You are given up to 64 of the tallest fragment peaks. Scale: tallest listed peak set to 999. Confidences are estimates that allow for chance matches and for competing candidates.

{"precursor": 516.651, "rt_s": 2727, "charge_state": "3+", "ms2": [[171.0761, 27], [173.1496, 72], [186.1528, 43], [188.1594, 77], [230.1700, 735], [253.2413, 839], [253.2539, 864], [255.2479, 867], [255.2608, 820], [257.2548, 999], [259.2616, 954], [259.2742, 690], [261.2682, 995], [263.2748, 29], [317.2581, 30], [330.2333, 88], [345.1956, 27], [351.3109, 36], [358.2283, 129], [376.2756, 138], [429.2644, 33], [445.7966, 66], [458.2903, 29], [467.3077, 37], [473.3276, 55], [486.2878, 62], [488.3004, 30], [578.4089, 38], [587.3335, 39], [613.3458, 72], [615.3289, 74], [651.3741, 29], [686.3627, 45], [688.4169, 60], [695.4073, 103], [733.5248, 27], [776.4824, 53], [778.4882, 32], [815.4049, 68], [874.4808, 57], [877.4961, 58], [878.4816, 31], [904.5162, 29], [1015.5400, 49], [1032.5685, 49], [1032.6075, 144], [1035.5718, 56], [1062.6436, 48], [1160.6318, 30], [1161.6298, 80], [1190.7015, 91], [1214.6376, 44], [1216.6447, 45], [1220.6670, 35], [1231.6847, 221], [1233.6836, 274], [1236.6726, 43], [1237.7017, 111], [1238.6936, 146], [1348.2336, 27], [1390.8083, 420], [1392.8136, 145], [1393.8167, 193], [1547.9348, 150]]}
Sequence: (tmt)-QQEAEK(tmt)K(tmt) (very likely)
Chemical formula: C59[13C]12H121N14[15N]3O20
Theoretical neutral mass: 1546.9287 Da
Stretches of unproven order: none
Fragment annotation: y1+ 376.2756, y2+ 733.5248, y4++ 467.3077, y5+ 1062.6436, y6+ 1190.7015, b1+ 358.2283, b2+ 486.2878, b3+ 615.3289, b4+ 686.3627, b5+ 815.4049, a1+ 330.2333, a2+ 458.2903, a3+ 587.3335, p+ 1547.9348, cleaved tag 230.1700

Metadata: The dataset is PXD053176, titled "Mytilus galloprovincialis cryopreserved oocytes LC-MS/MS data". Source species: Mytilus galloprovincialis. The sample: material: oocytes; multiplexed conditions: seawater control, DMSO 1.5 M, ethylene glycol 1.5 M, each cryoprotectant with flash freezing or monitored slow freezing; fraction: 4. Proteolysis: trypsin. Analysis was carried out on LTQ Orbitrap Elite.